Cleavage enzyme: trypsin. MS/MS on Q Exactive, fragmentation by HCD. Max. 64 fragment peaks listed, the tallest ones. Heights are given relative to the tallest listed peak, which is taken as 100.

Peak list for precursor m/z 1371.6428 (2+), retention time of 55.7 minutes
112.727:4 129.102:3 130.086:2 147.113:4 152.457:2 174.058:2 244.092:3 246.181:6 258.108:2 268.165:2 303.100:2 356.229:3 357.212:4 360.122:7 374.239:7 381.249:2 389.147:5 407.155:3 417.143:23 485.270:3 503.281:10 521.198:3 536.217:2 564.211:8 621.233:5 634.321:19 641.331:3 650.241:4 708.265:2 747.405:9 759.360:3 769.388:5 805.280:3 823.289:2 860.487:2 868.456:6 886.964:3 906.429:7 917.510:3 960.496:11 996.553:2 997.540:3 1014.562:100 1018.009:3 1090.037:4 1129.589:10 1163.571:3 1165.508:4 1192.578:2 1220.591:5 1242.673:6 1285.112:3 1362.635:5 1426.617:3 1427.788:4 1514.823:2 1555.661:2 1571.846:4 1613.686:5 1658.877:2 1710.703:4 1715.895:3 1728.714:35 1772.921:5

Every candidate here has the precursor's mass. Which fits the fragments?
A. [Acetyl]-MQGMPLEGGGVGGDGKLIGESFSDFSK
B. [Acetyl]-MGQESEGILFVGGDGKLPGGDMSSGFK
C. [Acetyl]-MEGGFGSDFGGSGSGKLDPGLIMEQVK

C, i.e. [Acetyl]-MEGGFGSDFGGSGSGKLDPGLIMEQVK.

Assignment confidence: 99%
Peaks accounted for: 129.102 y1-H2O, 130.086 y1-NH3, 147.113 y1, 174.058 b1, 244.092 internal-EGG, 246.181 y2, 258.108 internal-EQ, 268.165 internal-PGL, 303.100 b2, 356.229 y3-H2O, 357.212 y3-NH3, 360.122 b3, 374.239 y3, 381.249 internal-PGLI, 389.147 a4, 407.155 internal-FGSD, 417.143 b4, 485.270 y4-H2O, 503.281 y4, 536.217 a5, 564.211 b5, 621.233 b6, 634.321 y5, 641.331 internal-PGLIME, 708.265 b7, 747.405 y6, 805.280 b8-H2O, 823.289 b8, 860.487 y7, 886.964 y18++, 917.510 y8, 960.496 y19++, 996.553 y9-H2O, 997.540 y9-NH3, 1014.562 y9, 1018.009 y20++, 1090.037 y22++, 1129.589 y10, 1163.571 y23++, 1220.591 y25++, 1242.673 y11, 1285.112 y26++, 1362.635 prec-H2O++, 1427.788 y13, 1514.823 y14, 1571.846 y15, 1613.686 b17, 1658.877 y16, 1710.703 b18-H2O, 1715.895 y17, 1728.714 b18, 1772.921 y18